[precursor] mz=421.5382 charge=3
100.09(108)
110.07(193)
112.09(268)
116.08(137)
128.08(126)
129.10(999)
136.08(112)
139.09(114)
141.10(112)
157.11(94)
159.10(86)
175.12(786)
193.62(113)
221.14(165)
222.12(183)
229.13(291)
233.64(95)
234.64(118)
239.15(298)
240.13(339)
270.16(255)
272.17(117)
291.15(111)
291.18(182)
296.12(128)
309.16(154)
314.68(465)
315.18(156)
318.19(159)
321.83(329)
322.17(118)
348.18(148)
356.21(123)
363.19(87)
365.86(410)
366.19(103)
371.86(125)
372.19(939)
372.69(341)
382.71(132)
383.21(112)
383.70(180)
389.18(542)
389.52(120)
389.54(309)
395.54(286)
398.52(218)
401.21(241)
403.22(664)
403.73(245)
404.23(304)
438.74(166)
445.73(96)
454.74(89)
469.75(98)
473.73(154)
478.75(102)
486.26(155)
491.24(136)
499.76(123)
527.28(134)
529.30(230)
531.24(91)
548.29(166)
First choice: KT[+79.9663]KKM[+15.9949]M[+15.9949]DLR
Match probability: 0.65
Assigned peaks: 175.12 y_1 | 389.18 prec-H3PO4³⁺ | 403.22 y_3

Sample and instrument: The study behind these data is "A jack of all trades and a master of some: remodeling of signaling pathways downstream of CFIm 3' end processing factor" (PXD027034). Sample organism: Homo sapiens. Conditions of this sample: material: cultured cells (cell line). Instrument = Q Exactive HF. The fragment scans are low resolution (about ±0.5 m/z).